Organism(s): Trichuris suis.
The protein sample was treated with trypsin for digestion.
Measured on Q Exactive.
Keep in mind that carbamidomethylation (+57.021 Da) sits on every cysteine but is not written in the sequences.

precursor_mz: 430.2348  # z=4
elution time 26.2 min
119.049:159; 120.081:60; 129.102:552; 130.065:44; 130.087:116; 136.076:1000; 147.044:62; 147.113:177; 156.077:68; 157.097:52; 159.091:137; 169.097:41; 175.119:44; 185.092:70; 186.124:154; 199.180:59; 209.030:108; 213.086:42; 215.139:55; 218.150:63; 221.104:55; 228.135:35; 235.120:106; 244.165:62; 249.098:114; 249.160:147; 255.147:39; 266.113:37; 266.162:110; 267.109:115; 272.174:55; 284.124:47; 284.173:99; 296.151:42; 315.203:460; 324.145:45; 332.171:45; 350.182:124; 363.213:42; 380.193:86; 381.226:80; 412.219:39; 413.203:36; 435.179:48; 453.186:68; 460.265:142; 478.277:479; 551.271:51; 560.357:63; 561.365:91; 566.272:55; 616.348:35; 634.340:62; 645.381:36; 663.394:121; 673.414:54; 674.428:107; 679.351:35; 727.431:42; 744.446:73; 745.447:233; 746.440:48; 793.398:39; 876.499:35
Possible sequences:
  YLQ[+0.9840]HWINVGKPPHK (low)
  YLQHWINVGKPPHK picked at isotope +1 (very low)
  YLQHWIN[+0.9840]VGKPPHK (very low)
Protein match: phosphoenolpyruvate carboxykinase (GTP) (M513_02015, A0A085MIT4)
Taxon: Trichuris suis
Observed mass: 1716.910 Da
Annotation for the first candidate:
| m/z | ion |
|---|---|
| 136.08 | imm. Y |
| 129.10 | y1-H2O |
| 478.28 | y4 |
| 147.11 | y1 |
| 249.16 | a2 |
| 460.27 | y4-H2O |
| 159.09 | imm. W |
| 663.39 | y6 |
| 130.09 | y1-NH3 |
| 266.16 | y2-H2O |
| 284.17 | y2 |
| 380.19 | LQ[+0.9840]H internal |
| 381.23 | y3 |
| 453.19 | Q[+0.9840]HW internal |
| 566.27 | LQ[+0.9840]HW internal |
| 551.27 | HWIN internal |
| 332.17 | PPH internal |
| 363.21 | y3-H2O |
| 413.20 | b6-NH3^2+ |
| 876.50 | y8 |